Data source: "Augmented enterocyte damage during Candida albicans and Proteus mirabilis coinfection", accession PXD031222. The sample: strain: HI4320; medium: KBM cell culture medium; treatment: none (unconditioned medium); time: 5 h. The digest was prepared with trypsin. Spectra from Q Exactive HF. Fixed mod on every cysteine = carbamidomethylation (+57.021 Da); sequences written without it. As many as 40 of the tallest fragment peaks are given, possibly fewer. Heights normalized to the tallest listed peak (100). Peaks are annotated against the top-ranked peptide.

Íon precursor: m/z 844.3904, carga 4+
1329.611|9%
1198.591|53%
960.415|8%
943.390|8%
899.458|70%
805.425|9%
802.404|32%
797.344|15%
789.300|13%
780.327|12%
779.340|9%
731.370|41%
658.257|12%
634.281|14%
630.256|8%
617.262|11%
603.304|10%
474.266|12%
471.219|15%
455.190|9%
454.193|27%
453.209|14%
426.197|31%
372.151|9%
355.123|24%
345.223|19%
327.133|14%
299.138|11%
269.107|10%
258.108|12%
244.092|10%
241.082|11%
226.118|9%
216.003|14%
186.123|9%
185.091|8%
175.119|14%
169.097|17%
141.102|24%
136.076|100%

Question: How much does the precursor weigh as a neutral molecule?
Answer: Evaluating 4 × (m/z − 1.00728) gives 3373.532 Da.

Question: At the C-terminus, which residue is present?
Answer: Arginine (R)

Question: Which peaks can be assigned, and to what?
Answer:
175.119,y(1)
345.223,y(3)
474.266,y(4)
603.304,y(5)
731.370,y(7)
802.404,y(8)
899.458,y(9)
1198.591,y(12)
258.108,b(2)
372.151,b(3)
471.219,b(4)
634.281,b(5)
797.344,b(6)
960.415,b(7)
241.082,b(2)-NH3
355.123,b(3)-NH3
453.209,b(4)-H2O
454.193,b(4)-NH3
779.340,b(6)-H2O
943.390,b(7)-NH3
141.102,internal PA-CO
169.097,internal PA
226.118,internal PAG
244.092,internal EN
269.107,internal HM
299.138,internal YY-CO
327.133,internal YY
426.197,internal PAGAE
136.076,imm(Y)

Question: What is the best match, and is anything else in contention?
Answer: {"QENVYYYITTLNENYHMPAMPAGAEEGIR": 0.99}

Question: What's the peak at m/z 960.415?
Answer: The ion observed at m/z 960.415 is b(7). It represents the first 7 residues (QENVYYY), charge 1+.